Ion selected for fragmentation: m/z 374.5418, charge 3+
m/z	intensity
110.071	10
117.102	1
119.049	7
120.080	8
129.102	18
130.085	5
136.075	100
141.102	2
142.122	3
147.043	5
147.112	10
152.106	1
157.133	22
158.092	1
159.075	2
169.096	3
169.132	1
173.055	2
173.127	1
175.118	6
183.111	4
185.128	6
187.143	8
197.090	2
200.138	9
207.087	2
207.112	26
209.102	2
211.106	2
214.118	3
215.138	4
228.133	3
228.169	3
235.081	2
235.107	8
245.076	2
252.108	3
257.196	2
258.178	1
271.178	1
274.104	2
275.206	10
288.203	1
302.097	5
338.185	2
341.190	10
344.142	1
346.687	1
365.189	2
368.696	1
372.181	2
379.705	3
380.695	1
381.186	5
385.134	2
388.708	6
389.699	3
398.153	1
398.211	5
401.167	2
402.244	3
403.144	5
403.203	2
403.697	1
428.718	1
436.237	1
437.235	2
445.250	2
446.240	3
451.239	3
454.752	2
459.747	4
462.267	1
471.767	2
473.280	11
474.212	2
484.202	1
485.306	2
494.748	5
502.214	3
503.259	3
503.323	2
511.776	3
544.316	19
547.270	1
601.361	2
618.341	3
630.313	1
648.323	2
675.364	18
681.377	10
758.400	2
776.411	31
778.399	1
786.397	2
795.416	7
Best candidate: VNLNHAANIR (confidence 99%)
PTMs: none; Precursor mass error: -5.8 ppm; Intensity explained: 20%; Precursor neutral mass: 1120.604 Da; Residues the ladder does not order: none
Fragment matches: imm. H (110.071), y1-NH3 (158.092), y1 (175.118), b2-NH3 (197.090), b2 (214.118), y2-NH3 (271.178), y2 (288.203), y6++ (341.190), y7-NH3++ (389.699), y7++ (398.211), y3 (402.244), y8-NH3++ (446.240), y8++ (454.752), y4 (473.280), y9-NH3++ (503.259), y9++ (511.776), y5 (544.316), y6 (681.377), y7-NH3 (778.399), y7 (795.416)

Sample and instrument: Digestion: trypsin. Recorded with HCD fragmentation (instrument: Orbitrap Exploris 480).